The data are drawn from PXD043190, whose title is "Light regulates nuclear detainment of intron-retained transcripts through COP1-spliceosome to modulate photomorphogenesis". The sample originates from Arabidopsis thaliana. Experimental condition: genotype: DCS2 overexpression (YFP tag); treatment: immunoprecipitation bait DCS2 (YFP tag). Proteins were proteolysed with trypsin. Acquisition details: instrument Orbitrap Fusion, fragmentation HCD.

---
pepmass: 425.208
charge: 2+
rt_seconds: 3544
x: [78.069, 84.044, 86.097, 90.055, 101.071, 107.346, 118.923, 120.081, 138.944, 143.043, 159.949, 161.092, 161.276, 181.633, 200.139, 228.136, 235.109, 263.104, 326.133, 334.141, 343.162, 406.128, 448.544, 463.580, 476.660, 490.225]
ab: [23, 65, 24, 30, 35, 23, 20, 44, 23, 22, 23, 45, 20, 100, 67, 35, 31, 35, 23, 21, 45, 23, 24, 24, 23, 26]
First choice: NIDFAQAA
Match confidence: 98%
Elemental formula: C37H56N10O13 | Calculated monoisotopic mass: 848.4028 Da | Specificity: one end was not made by the enzyme
Ion assignments: 90.06 = y1, 161.09 = y2, 228.14 = b2, 343.16 = b3, 490.23 = b4, 326.13 = b3-NH3, 200.14 = a2, 334.14 = int(DFA), 84.04 = Q-NH3 immonium, 86.10 = L/I immonium, 101.07 = Q immonium, 120.08 = F immonium